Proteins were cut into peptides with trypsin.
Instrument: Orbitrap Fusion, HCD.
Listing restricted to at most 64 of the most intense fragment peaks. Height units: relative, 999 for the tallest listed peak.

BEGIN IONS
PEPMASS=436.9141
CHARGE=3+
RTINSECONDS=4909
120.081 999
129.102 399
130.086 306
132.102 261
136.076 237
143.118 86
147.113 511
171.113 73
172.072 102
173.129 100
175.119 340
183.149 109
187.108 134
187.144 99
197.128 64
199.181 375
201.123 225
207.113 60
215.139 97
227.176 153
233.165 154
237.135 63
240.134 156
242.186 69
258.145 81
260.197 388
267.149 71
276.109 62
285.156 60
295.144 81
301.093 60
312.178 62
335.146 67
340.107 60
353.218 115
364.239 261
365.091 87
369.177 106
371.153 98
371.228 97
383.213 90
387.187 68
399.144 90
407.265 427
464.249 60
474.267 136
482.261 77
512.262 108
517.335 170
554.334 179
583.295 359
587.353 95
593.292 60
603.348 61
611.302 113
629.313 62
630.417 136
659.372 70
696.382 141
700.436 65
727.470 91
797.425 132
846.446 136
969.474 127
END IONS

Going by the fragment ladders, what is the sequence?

The precursor, m/z 436.9141 with charge state 3+, has neutral mass 1307.720 Da.

Start at 19.018 (water plus a proton) and follow the y series from the C-terminus:
y1 175.119: +156.101 = R
y2 312.178: +137.059 = H
y3 383.213: +71.035 = A
y4 512.262: +129.049 = E
y5 583.295: +71.033 = A
y6 696.382: +113.087 = L/I
y7 797.425: +101.043 = T
y9 969.474: +172.049 = a gap that fits D + G (order open)
From the end of the y ladder to the whole peptide (MH+): 339.25 = a stretch of undetermined residues

Sequence with mass gaps: <339.25><172.049>TLAEAHR. Mass does not tell L from I, so L stands for either.

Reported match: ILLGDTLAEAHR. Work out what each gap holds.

The gap of 339.25 is ILL, calculated 339.252.
The gap of 172.049 is GD, calculated 172.048.
Whole peptide: calculated 1307.720 Da, measured 1307.720.

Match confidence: 99%
Fragment matches: y1 = 175.119, a2 = 199.181, b2 = 227.176, y2 = 312.178, y3 = 383.213, y4 = 512.262, y5 = 583.295, y6 = 696.382, y7 = 797.425, y9 = 969.474